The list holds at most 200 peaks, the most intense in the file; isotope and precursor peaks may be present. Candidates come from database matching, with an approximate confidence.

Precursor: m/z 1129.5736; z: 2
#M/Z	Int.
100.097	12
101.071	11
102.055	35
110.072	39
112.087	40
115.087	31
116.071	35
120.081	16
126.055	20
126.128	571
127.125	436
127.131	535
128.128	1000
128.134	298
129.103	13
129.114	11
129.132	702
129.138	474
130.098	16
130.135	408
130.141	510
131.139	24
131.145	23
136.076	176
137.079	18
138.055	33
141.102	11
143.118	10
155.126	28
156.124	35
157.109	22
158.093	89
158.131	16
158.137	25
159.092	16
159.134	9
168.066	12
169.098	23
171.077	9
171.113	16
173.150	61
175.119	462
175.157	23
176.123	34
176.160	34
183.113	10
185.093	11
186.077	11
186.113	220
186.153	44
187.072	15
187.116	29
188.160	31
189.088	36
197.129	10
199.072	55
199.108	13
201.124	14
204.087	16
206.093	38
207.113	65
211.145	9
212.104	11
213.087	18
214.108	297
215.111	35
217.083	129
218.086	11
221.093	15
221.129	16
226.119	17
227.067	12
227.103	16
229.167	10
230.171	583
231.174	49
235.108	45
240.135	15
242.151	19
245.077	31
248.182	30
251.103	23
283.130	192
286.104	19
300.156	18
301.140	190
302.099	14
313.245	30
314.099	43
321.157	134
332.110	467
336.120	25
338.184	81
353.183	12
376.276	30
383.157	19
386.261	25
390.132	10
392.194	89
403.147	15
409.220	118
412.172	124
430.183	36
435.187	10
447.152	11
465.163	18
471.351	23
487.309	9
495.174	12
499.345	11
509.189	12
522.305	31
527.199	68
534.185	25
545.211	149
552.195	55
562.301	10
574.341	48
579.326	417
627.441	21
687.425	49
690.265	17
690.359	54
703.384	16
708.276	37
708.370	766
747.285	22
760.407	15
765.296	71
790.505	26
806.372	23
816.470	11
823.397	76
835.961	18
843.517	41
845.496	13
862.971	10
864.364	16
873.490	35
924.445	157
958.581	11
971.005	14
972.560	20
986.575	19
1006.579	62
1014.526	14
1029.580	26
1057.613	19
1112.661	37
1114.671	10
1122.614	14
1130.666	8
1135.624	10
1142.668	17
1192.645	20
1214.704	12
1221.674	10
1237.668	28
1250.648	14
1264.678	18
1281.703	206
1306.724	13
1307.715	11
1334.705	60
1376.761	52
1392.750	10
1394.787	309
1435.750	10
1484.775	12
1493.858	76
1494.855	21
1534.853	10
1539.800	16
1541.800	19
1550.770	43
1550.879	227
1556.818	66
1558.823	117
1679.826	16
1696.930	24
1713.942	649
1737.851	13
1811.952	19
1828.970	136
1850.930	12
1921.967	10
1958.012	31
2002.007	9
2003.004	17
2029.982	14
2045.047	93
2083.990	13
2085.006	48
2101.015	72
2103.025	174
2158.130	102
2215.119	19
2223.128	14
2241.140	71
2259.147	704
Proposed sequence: (+229.16)-LSEDYGVLK(+100.02)TDEGIAYR - 0.90
Calculated monoisotopic mass: 2257.1317 Da
Explained intensity: 56%
Cleavages seen: 8 of 16
Protein match: Peroxiredoxin-2 (PRDX2, P32119)
Protein positions: 111-127
Organism: Homo sapiens
Observed mass: 2257.133 Da
Residues the ladder does not order: L1-K9
Annotated peaks:
y1	175.119
y2	338.184
y3	409.220
y4	522.305
y5	579.326
y6	708.370
y7	823.397
y8	924.445
b9	1334.705
b10	1435.750
b11	1550.770
b12	1679.826
y1-H2O	157.109
y1-NH3	158.093
y2-NH3	321.157
y3-NH3	392.194
y5-NH3	562.301
y6-H2O	690.359
y7-NH3	806.372
int GIA	242.151
int EGI	300.156
int DEG	302.099
int SED-H2O	314.099
int SED	332.110
int DYG	336.120
int TDEG	403.147
int DYGV	435.187
int EDYG	465.163
int SEDY	495.174
imm E	102.055
imm R-NH3	112.087
imm R	129.114
imm Y	136.076
whole tag	230.171
reporter	126.128
reporter	127.125
reporter	127.131
reporter	128.128
reporter	128.134
reporter	129.132
reporter	129.138
reporter	130.135
reporter	130.141
reporter	131.139
reporter	131.145
imm Y M+1	137.079
y1 M+1	176.123
whole tag M+1	231.174

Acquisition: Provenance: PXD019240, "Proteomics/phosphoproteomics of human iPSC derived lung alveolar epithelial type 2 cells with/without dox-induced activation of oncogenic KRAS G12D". The analysed material came from Homo sapiens. Proteolytic enzyme: trypsin. The data come from Q Exactive HF-X. Processing: isotope clusters collapsed and converted to charge 1; other peaks left as measured.